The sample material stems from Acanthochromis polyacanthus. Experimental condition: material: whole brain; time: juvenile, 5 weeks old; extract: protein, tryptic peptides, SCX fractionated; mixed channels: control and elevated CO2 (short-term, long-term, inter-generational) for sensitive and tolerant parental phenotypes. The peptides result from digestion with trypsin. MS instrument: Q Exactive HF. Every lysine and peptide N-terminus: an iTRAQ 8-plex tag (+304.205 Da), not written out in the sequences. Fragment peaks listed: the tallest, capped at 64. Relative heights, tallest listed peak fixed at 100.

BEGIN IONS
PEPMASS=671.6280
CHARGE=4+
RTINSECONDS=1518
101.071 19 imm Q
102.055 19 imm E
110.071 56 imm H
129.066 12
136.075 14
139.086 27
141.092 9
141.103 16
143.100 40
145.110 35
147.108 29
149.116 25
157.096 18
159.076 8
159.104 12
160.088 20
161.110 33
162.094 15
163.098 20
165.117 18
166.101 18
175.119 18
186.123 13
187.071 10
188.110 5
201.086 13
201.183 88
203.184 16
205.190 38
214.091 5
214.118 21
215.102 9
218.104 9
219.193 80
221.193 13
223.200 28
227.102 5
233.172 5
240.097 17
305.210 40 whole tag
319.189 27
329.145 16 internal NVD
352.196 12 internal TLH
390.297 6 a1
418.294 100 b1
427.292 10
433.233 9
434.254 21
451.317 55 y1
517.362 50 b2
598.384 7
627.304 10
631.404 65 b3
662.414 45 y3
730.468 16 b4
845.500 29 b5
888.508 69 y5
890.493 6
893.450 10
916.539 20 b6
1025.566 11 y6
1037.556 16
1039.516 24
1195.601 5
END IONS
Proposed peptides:
1. LVNVDAEQATVTLHPEPNK (confident)
Elemental formula: C104[13C]14H195N31[15N]2O37
Monoisotopic mass: 2682.4802 Da
Matched intensity: 41%
Bonds covered: 10 of 18
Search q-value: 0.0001
Protein: Palmitoyltransferase (A0A3Q1FWI4)
Position in protein: 305-323